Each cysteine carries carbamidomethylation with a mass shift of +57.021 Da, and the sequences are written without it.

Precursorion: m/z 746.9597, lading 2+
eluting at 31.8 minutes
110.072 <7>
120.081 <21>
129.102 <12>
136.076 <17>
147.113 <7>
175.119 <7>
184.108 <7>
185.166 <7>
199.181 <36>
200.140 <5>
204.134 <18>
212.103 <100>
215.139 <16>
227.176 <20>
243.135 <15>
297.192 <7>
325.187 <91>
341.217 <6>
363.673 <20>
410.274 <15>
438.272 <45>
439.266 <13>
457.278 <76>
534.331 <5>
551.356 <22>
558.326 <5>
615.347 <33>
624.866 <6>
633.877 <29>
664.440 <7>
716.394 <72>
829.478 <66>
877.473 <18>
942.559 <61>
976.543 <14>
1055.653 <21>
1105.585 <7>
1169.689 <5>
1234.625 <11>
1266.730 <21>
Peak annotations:
y1-H2O+ 129.102
y1+ 147.113
int PN-CO 184.108
a2+ 199.181
y2+ 204.134
int PN 212.103
int LT 215.139
b2+ 227.176
int LPN 325.187
int NIL 341.217
a4+ 410.274
b4+ 438.272
y5+ 457.278
b5-NH3+ 534.331
b5+ 551.356
y6+ 558.326
y7+ 615.347
y13-H2O++ 624.866
y13++ 633.877
b6+ 664.440
y8+ 716.394
y9+ 829.478
y10+ 942.559
y11+ 1055.653
y12+ 1169.689
Likeliest peptide: LLPNILLTGTPGVGK
P(correct): 99%
Close rivals: none
Precursor error: +1.6 ppm | Bond coverage: 11 of 14 | Stretches of unproven order: P11-V13

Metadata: organism=Homo sapiens. Deep proteome profiling of two hepatocellular carcinoma cell lines, Hep3B and MHCC97H, for the Chinese Human Proteome Project covering chromosomes 1, 8 and 20. Each cell line lysate was digested and separated into 24 fractions, and each was analysed in two technical replicates. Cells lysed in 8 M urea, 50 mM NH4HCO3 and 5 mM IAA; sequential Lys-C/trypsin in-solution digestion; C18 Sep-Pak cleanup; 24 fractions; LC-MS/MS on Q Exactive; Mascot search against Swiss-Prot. Recorded for this sample: run type: fraction series; strain: MHCC97H; material: cells; health: hepatocellular carcinoma; method: Q Exactive, data-dependent LC-MS/MS; fraction: fraction 22. Dissociation method: HCD.